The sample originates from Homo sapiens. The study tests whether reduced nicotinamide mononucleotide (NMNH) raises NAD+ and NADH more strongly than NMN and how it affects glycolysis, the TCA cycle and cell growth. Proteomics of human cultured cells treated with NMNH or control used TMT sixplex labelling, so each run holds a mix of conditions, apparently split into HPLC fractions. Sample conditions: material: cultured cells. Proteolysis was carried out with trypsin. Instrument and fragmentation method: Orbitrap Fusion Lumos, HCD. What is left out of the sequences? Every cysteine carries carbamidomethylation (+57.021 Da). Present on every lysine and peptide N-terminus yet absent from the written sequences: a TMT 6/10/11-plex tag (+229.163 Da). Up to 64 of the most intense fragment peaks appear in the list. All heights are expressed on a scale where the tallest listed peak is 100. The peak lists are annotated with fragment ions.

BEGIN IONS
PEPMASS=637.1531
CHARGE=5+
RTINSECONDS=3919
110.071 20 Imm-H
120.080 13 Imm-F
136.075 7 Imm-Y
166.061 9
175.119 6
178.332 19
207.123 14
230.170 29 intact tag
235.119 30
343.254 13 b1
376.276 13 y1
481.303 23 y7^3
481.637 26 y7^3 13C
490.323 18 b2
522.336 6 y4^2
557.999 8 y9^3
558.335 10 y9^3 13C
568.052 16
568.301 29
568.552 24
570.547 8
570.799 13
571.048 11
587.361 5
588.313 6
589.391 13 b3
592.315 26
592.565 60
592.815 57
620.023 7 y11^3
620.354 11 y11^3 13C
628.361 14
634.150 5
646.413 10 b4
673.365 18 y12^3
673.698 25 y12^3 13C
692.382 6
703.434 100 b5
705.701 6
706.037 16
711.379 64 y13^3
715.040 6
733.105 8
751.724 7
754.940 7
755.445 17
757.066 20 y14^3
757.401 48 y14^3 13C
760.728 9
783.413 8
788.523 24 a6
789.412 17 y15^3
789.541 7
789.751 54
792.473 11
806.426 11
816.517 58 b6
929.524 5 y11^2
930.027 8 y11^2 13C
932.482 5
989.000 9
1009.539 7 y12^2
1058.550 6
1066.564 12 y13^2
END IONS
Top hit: IFVGGIPHNCGETELREYFKK
Reliability: 99%
Chemical formula: C137[13C]12H232N33[15N]3O38S; Theoretical neutral mass: 3180.7363 Da; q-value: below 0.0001; Protein: DAZ-associated protein 1 (DAZAP1, Q96EP5); Position in protein: 115-135; Species: Homo sapiens; Neutral mass: 3180.729 Da; Order taken from the database: G11-E12, T13-E14, L15-E17, Y18-K20